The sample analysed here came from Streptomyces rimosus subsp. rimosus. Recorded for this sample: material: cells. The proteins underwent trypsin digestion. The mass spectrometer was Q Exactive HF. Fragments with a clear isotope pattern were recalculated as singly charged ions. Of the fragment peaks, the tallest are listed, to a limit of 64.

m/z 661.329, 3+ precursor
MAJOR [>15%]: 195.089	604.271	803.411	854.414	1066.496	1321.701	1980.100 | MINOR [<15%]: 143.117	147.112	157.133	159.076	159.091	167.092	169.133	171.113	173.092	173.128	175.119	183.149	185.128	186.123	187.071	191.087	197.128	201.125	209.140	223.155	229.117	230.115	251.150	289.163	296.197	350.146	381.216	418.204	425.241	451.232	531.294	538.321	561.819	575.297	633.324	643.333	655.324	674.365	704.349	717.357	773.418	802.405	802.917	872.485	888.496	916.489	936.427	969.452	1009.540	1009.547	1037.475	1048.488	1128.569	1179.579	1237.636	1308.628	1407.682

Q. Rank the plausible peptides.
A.
- HGPSPVVELPDHIGEENR (very high)

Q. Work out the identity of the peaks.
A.
1066.50	y9
604.27	y5
854.41	y7
803.41	b8
195.09	b2
175.12	y1
575.30	b6
717.36	y6
1179.58	y10
916.49	b9
674.37	b7
1308.63	y11
1128.57	b11
289.16	y2
197.13	internal PV
969.45	y8
802.41	y14++
169.13	internal PV-CO
251.15	internal HI
350.15	internal PDH
655.32	p-H2O+++
633.32	b12++
167.09	a2
223.16	internal HI-CO
888.50	a9
418.20	y3
1048.49	y9-H2O
425.24	internal PVVE
143.12	internal IG-CO
296.20	internal PVV
704.35	y12++
159.08	internal GE-CO
171.11	internal IG
1407.68	y12
187.07	internal GE
381.22	internal PSPV

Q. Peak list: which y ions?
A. y1, y2, y3, y5, y6, y7, y8, y9, y10, y11, y12 and y14.

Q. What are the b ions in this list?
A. b2, b6, b7, b8, b9, b11 and b12.

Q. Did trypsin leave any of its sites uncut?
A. No.